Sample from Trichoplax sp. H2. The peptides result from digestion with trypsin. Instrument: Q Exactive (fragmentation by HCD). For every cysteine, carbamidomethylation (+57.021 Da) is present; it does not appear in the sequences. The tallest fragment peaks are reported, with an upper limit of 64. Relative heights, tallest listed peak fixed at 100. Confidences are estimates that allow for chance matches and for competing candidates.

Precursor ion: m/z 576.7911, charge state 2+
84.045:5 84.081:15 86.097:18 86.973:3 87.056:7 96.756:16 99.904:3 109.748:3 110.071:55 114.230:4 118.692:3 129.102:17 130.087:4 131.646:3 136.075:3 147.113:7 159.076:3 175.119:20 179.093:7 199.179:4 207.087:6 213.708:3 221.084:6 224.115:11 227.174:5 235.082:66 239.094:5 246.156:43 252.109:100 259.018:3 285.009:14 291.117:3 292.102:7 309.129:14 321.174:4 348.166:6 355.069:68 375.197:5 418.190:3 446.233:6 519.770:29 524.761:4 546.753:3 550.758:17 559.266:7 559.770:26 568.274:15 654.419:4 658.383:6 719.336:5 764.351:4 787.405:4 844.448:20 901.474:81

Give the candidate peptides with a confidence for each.
NHGGEVLAEAR 0.99

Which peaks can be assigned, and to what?
E-H2O immonium 84.05 | L/I immonium 86.10 | a1 87.06 | H immonium 110.07 | y1 175.12 | a2 224.12 | b2-NH3 235.08 | b5-H2O++ 239.09 | y2 246.16 | b2 252.11 | b3-H2O 291.12 | b3-NH3 292.10 | b3 309.13 | y3 375.20 | y4 446.23 | y10++ 519.77 | prec-NH3++ 568.27 | y6 658.38 | y8 844.45 | y9 901.47

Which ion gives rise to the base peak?
The peak at m/z 252.109 comes from b2, that is, the first 2 residues (NH), charge 1+.

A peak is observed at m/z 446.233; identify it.
mz=446.233; ion=y4; description=the last 4 residues (AEAR), charge 1+